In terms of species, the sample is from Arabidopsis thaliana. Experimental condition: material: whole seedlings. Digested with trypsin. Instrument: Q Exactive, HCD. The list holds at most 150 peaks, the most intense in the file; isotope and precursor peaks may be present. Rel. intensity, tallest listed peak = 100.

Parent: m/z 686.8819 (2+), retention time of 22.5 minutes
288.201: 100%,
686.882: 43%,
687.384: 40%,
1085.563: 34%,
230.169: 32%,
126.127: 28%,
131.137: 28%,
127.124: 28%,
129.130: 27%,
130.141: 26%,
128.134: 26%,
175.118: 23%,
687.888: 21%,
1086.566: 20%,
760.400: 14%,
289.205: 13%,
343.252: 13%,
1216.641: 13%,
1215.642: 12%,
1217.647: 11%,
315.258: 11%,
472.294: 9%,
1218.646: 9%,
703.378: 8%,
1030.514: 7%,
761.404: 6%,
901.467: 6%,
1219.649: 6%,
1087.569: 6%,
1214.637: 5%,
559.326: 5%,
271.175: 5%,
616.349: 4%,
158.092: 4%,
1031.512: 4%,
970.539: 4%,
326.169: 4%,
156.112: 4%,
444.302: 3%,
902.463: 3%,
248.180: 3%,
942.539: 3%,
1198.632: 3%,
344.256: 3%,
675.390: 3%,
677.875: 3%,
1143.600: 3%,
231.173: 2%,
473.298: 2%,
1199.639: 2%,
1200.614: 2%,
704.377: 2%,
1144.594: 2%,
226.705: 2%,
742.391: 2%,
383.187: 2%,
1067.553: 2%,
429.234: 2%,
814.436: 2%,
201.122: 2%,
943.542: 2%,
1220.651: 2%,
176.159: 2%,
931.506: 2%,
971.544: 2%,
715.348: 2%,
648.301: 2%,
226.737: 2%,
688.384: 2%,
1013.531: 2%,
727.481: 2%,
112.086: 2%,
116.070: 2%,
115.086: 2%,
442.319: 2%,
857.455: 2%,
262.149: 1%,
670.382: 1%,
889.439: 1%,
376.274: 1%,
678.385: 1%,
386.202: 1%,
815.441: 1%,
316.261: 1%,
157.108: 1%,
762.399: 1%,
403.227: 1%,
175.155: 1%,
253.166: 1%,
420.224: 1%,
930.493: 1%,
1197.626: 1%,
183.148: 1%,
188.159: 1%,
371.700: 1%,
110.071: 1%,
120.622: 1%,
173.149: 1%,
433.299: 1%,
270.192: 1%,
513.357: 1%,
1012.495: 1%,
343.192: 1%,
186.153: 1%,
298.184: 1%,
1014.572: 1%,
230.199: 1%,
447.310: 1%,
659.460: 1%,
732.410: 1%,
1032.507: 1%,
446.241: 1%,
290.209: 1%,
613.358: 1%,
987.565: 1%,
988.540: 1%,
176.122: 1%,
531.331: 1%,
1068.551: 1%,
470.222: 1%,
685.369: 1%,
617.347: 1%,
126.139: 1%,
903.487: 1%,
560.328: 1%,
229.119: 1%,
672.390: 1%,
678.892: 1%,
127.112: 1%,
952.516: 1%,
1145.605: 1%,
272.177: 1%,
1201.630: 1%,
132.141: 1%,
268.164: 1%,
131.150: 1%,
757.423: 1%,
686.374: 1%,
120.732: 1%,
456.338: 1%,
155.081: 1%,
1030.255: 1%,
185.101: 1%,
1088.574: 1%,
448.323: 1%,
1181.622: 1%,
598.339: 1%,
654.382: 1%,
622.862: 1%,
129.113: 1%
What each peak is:
288.201 y(2)
686.882 prec++
687.384 prec++ M+1
1085.563 b(9)
230.169 tag ion
126.127 reporter ion
131.137 reporter ion
127.124 reporter ion
129.130 reporter ion
130.141 reporter ion
128.134 reporter ion
175.118 y(1)
687.888 prec++ M+2
1086.566 b(9) M+1
760.400 b(6)
289.205 y(2) M+1
343.252 b(1)
315.258 a(1)
472.294 b(2)
703.378 b(5)
1030.514 y(10)
761.404 b(6) M+1
901.467 y(9)
1087.569 b(9) M+2
559.326 b(3)
271.175 y(2)-NH3
616.349 b(4)
158.092 y(1)-NH3
1031.512 y(10) M+1
970.539 b(8)
326.169 internal PLD
444.302 a(2)
902.463 y(9) M+1
942.539 a(8)
1198.632 b(10)
344.256 b(1) M+1
675.390 a(5)
677.875 prec-H2O++
231.173 tag ion M+1
473.298 b(2) M+1
1199.639 b(10) M+1
704.377 b(5) M+1
742.391 b(6)-H2O
383.187 internal GPLD
1067.553 b(9)-H2O
814.436 y(8)
201.122 internal LD-CO
943.542 a(8) M+1
971.544 b(8) M+1
688.384 prec++ M+3
112.086 immonium R-NH3
857.455 b(7)
670.382 y(6)
678.385 prec-H2O++ M+1
386.202 y(3)-NH3
815.441 y(8) M+1
316.261 a(1) M+1
157.108 y(1)-H2O
762.399 b(6) M+2
403.227 y(3)
270.192 y(2)-H2O
1012.495 y(10)-H2O
298.184 y(5)-H2O++
732.410 a(6)
1032.507 y(10) M+2
290.209 y(2) M+2
613.358 y(5)
176.122 y(1) M+1
531.331 a(3)
1068.551 b(9)-H2O M+1
617.347 b(4) M+1
560.328 b(3) M+1
229.119 internal LD
678.892 prec-H2O++ M+2
952.516 b(8)-H2O
272.177 y(2)-NH3 M+1
132.141 reporter ion M+1
268.164 internal GPL
131.150 reporter ion
757.423 y(7)
155.081 internal GP
1088.574 b(9) M+3
598.339 b(4)-H2O
129.113 immonium R
Candidates, best first:
* (+229.16)-IESGSGPLDIR (99%)
Mods: a TMT 6/10/11-plex tag on the N-terminus; Calculated monoisotopic mass: 1371.7561 Da; Bonds covered: 10 of 10; Measured neutral mass: 1371.749 Da; Stretches of unproven order: none